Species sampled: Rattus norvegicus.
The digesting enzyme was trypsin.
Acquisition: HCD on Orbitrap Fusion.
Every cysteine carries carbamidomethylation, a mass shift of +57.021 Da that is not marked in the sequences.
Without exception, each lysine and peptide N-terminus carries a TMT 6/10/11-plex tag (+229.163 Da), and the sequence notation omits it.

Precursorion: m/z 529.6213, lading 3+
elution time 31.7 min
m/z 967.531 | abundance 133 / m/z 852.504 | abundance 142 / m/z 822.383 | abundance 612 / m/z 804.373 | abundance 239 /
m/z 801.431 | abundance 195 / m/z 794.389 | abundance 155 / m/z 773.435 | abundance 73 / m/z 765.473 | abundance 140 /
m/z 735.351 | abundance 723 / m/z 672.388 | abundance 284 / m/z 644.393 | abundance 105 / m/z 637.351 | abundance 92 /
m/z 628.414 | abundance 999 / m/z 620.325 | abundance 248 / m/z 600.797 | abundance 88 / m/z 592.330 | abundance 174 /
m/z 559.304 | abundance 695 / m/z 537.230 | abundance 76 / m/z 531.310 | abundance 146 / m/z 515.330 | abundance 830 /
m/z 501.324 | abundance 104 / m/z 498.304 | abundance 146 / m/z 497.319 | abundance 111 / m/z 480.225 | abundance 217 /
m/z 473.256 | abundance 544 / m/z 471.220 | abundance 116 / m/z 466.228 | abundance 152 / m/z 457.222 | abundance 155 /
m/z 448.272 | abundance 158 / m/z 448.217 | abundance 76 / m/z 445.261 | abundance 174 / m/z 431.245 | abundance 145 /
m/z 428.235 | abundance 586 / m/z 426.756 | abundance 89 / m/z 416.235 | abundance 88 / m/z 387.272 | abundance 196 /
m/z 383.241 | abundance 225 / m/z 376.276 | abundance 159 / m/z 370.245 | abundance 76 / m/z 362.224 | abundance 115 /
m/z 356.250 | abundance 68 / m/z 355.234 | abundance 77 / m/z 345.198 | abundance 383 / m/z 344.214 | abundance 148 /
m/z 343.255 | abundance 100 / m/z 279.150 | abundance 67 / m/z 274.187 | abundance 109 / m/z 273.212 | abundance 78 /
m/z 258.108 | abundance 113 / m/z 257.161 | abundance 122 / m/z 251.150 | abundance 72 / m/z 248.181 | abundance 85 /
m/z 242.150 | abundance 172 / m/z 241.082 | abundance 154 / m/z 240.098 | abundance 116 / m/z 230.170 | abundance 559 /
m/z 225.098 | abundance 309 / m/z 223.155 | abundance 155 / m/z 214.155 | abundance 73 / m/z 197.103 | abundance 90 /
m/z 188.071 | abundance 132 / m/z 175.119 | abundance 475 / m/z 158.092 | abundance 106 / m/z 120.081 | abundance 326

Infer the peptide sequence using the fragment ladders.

With m/z 529.6213 and charge 3+, the precursor has a neutral mass of 1585.842 Da.

y ladder, starting at 19.018 for water plus a proton, read from the C-terminus:
y1 376.276: +357.258 = K(+229.16)
y 765.473: +389.197 = a gap, not read here
y 852.504: +87.031 = S
y 967.531: +115.027 = D
Whole peptide (MH+) minus the last y ion: 619.32 = a gap, not read here

b-ion ladder, read starting at the N-terminus, from a single proton (1.007):
b1 345.198: +344.191 = D with the terminal +229.16
b2 416.235: +71.037 = A
b3 473.256: +57.021 = G
b4 620.325: +147.069 = F
b5 735.351: +115.026 = D
b6 822.383: +87.032 = S

Combined: DAGFDS[gap 389.197]K. These steps give only the mass of each gap.

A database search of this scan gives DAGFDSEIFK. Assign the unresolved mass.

389.197 Da is EIF, whose residues add up to 389.195.
Calculated mass 1585.839 Da; observed 1585.842 Da.

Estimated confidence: 99%
Interpreted peaks: 376.276 -> y1, 765.473 -> y4, 383.241 -> y4^2, 852.504 -> y5, 426.756 -> y5^2, 967.531 -> y6, 345.198 -> b1, 416.235 -> b2, 473.256 -> b3, 620.325 -> b4, 735.351 -> b5, 822.383 -> b6, 804.373 -> b6-H2O, 445.261 -> a3, 592.330 -> a4, 794.389 -> a6, 120.081 -> immonium F, 230.170 -> intact tag